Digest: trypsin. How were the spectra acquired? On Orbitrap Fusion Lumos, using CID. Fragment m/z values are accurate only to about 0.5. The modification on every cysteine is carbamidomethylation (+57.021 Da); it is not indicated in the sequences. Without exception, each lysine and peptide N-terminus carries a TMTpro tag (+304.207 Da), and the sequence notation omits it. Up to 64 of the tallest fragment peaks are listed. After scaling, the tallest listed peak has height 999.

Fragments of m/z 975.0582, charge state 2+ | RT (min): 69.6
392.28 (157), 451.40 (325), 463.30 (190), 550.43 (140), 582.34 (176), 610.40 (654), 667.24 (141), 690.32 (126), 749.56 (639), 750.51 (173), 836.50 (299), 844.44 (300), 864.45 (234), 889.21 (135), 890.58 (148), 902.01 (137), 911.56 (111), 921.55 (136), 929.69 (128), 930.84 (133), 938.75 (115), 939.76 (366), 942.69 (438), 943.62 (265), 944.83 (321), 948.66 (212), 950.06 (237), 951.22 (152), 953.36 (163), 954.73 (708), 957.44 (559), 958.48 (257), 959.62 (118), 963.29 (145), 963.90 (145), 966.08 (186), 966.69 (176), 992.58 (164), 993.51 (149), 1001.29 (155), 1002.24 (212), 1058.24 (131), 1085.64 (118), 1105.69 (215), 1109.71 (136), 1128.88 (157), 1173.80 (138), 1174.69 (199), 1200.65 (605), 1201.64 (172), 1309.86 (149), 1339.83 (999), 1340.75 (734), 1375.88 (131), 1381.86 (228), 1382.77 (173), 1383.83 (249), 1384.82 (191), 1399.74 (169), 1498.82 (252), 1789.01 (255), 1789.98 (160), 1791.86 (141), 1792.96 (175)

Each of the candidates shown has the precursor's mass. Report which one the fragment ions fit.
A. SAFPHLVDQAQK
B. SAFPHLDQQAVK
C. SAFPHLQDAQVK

It is C, SAFPHLQDAQVK. Matches (b and y ions) = 11 for A, 14 for B and 16 for C.

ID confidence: 0.99
Annotated peaks: [(392.28, "b1"), (451.40, "y1"), (463.30, "b2"), (550.43, "y2"), (582.34, "a3"), (610.40, "b3"), (749.56, "y4"), (750.51, "y4 13C"), (844.44, "b5"), (864.45, "y5"), (957.44, "b6"), (958.48, "b6 13C"), (966.08, "p-18^2"), (992.58, "y6"), (1085.64, "b7"), (1105.69, "y7"), (1200.65, "b8"), (1201.64, "b8 13C"), (1339.83, "y9"), (1340.75, "y9 13C"), (1399.74, "b10"), (1498.82, "b11")]